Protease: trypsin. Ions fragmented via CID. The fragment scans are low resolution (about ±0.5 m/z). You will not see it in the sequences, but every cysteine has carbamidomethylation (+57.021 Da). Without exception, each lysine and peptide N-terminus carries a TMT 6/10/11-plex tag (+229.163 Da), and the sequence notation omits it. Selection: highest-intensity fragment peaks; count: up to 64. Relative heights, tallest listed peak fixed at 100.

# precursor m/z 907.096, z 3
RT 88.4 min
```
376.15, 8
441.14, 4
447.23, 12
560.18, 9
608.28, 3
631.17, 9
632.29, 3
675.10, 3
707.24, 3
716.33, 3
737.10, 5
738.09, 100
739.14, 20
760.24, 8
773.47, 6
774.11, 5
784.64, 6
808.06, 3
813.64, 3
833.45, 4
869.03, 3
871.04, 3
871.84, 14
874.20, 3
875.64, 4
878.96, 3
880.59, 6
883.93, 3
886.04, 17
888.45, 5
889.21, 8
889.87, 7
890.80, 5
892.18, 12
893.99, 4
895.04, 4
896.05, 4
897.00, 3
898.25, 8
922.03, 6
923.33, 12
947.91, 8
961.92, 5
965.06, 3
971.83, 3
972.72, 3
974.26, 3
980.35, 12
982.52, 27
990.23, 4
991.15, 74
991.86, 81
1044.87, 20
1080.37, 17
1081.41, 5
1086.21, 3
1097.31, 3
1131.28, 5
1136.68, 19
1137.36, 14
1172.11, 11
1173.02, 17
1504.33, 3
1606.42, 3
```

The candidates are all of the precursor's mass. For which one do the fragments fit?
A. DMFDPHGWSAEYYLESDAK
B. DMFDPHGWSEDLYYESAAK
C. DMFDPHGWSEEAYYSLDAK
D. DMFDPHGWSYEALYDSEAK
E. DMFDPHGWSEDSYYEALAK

Option E. Matched fragment ions of the b and y series: 12 for A, 13 for B, 13 for C, 13 for D and 20 for E.

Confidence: 0.99
Peak identities: y1 376.15 | y2 447.23 | y3 560.18 | b8(2+) 608.28 | y4 631.17 | y4 isotope 632.29 | b10(2+) 716.33 | b4 738.09 | b4 isotope 739.14 | y5 760.24 | y13(2+) 874.20 | y6 923.33 | b14(2+) 980.35 | y15-H2O(2+) 982.52 | y15(2+) 991.86 | b15(2+) 1044.87 | b16(2+) 1080.37 | b17(2+) 1136.68 | b18(2+) 1172.11